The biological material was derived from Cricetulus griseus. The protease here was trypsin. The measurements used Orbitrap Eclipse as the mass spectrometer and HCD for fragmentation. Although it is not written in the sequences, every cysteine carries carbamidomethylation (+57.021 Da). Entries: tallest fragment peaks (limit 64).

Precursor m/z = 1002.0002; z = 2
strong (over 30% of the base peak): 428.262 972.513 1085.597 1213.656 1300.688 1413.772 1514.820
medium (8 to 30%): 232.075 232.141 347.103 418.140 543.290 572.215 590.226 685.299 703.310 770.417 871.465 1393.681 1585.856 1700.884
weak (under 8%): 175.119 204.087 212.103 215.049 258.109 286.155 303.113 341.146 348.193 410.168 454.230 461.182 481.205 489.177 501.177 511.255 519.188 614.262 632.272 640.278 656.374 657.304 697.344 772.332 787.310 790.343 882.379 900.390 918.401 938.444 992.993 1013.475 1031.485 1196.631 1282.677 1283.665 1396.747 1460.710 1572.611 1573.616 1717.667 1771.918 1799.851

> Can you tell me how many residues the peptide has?
A total of 19 residues.

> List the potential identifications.
ACADATLSQITTNIDPVGR
Confidence: very strong, 99%

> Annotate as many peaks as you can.
y1 175.12 | y2 232.14 | y4 428.26 | y5 543.29 | y6 656.37 | y7 770.42 | y8 871.47 | y9 972.51 | y10 1085.60 | y11 1213.66 | y12 1300.69 | y13 1413.77 | y14 1514.82 | y15 1585.86 | y16 1700.88 | y17 1771.92 | b2 232.08 | b3 303.11 | b4 418.14 | b5 489.18 | b6 590.23 | b7 703.31 | b8 790.34 | b9 918.40 | b10 1031.49 | b14 1460.71 | y11-NH3 1196.63 | y12-H2O 1282.68 | y12-NH3 1283.67 | y13-NH3 1396.75 | b6-H2O 572.22 | b7-H2O 685.30 | b8-H2O 772.33 | b9-H2O 900.39 | b10-H2O 1013.48 | a5 461.18 | prec-H2O 2+ 992.99 | int(ADA) 258.11 | int(CAD) 347.10